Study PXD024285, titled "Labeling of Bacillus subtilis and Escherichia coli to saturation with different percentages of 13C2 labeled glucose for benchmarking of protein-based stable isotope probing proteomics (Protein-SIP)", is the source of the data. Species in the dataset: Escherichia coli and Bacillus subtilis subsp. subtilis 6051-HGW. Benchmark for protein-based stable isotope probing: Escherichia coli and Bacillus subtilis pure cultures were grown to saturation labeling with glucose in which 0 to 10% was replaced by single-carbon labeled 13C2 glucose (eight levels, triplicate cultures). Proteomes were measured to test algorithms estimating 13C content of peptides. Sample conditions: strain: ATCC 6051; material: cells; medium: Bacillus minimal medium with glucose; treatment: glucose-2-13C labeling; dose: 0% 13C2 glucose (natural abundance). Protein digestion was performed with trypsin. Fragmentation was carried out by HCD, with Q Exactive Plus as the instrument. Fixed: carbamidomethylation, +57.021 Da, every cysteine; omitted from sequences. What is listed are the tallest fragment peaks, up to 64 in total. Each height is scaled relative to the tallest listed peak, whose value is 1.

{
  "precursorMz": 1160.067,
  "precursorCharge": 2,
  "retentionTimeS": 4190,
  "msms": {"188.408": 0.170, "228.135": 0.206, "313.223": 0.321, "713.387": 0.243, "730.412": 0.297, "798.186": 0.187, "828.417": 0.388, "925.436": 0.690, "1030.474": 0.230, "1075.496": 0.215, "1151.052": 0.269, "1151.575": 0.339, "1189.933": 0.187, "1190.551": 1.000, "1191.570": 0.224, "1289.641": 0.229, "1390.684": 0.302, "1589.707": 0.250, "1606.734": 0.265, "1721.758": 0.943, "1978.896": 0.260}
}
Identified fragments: [(730.41, "y6"), (1190.55, "y10"), (1289.64, "y11"), (1390.68, "y12"), (1606.73, "y14"), (1721.76, "y15"), (925.44, "y16++"), (1978.90, "y17"), (228.14, "b3"), (713.39, "b7"), (828.42, "b8"), (1589.71, "b15"), (1030.47, "b19++"), (1151.05, "parent-H2O++")]
Likeliest peptide: GLGIEKDDTTVTDEDVQNELK
Posterior probability: 0.99
Modifications: none | Molecular formula: C96H159N25O41 | Monoisotopic mass: 2318.1125 Da | Explained intensity: 77% | Backbone bonds with an ion: 11 of 20 | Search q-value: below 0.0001 | Protein: Trigger factor (tig, P80698) | Location: 123-143 | Residues whose order the peaks leave open: G1-G3, T12-D15, V16-E19, L20-K21